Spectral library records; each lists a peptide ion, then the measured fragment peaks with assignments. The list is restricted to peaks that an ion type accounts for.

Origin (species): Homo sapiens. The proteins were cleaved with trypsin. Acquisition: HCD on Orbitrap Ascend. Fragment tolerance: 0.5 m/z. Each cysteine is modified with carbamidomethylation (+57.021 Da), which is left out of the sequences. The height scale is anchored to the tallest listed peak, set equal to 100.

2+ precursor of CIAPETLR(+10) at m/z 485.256
mz[185.14]=10.9 "y1",
mz[246.11]=77.7 "a2",
mz[274.10]=16.9 "b2",
mz[298.19]=3.5 "y2",
mz[313.12]=9.8 "y5 2+",
mz[399.29]=8.8 "y3",
mz[528.37]=6.9 "y4",
mz[607.33]=3.3 "y5-H2O",
mz[625.38]=61.2 "y5",
mz[626.36]=4.8 "y5 M+1",
mz[654.34]=6.4 "b6-H2O",
mz[678.42]=7.4 "y6-H2O",
mz[696.42]=100.0 "y6",
mz[697.44]=5.7 "y6 M+1",
mz[809.51]=6.6 "y7"
Conf.: confident

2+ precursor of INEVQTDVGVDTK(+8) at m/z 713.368
mz[137.10]=12.1 "y1-H2O",
mz[155.12]=21.8 "y1",
mz[200.10]=28.8 "a2",
mz[211.07]=22.8 "b2-NH3",
mz[228.06]=66.4 "b2",
mz[256.14]=53.2 "y2",
mz[329.13]=28.0 "a3",
mz[339.21]=10.2 "b3-H2O",
mz[340.07]=26.2 "b3-NH3",
mz[353.21]=11.9 "y3-H2O",
mz[357.09]=100.0 "b3",
mz[371.16]=48.0 "y3",
mz[439.21]=15.3 "b4-NH3",
mz[456.21]=16.0 "b4",
mz[470.27]=11.8 "y4",
mz[527.31]=67.8 "y5",
mz[626.41]=42.7 "y6",
mz[704.74]=35.8 "precursor-H2O 2+",
mz[741.33]=18.1 "y7",
mz[842.46]=81.9 "y8",
mz[953.51]=76.8 "y9-NH3",
mz[954.52]=15.4 "y9-NH3 M+1",
mz[970.60]=78.5 "y9",
mz[1069.62]=72.0 "y10",
mz[1198.63]=62.5 "y11",
mz[1312.60]=14.9 "y12"
Conf.: confident

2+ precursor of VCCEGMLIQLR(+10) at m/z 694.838
mz[185.07]=11.2 "y1",
mz[232.09]=8.4 "a2",
mz[242.09]=10.4 "b2-H2O",
mz[243.09]=11.5 "b2-NH3",
mz[260.02]=19.3 "b2",
mz[408.37]=6.3 "y3-H2O",
mz[420.29]=4.6 "b3",
mz[426.30]=18.9 "y3",
mz[539.39]=20.7 "y4",
mz[636.44]=11.1 "y10-H2O 2+",
mz[652.45]=35.8 "y5",
mz[783.53]=12.4 "y6",
mz[840.55]=66.2 "y7",
mz[951.57]=4.9 "y8-H2O",
mz[963.58]=6.8 "b8",
mz[969.57]=44.8 "y8",
mz[1111.60]=6.9 "y9-H2O",
mz[1129.60]=100.0 "y9",
mz[1289.62]=6.5 "y10"
Conf.: confident